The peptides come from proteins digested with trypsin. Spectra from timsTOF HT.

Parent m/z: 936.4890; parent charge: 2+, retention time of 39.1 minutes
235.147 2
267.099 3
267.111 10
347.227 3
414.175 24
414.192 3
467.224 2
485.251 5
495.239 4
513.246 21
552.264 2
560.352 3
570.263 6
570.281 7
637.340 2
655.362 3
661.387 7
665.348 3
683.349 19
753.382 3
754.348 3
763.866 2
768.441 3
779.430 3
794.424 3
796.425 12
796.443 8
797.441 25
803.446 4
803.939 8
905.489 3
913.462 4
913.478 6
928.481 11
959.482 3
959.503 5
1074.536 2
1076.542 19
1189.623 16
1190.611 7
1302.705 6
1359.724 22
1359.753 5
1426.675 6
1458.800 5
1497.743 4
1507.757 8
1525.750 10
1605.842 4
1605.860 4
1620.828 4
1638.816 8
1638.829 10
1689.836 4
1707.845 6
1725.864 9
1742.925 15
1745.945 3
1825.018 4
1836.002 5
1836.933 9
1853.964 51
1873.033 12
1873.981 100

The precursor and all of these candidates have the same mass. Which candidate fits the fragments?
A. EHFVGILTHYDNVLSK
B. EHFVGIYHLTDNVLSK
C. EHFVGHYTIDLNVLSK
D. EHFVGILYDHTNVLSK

Answer: D (EHFVGILYDHTNVLSK). Series b and y, matched ions: 19 for A, 17 for B, 15 for C and 23 for D.

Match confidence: near certain, 99%
Peaks accounted for:
347.227	y3
661.387	y6
913.478	y8
1076.542	y9
1189.623	y10
1302.705	y11
1359.724	y12
1458.800	y13
1605.860	y14
803.446	y14++
1742.925	y15
267.111	b2
414.175	b3
513.246	b4
570.263	b5
683.349	b6
796.443	b7
959.503	b8
1074.536	b9
1426.675	b12
1525.750	b13
1638.829	b14
1725.864	b15
794.424	y14-H2O++
495.239	b4-H2O
552.264	b5-H2O
665.348	b6-H2O
1507.757	b13-H2O
1620.828	b14-H2O
1707.845	b15-H2O
485.251	a4
655.362	a6
768.441	a7
1497.743	a13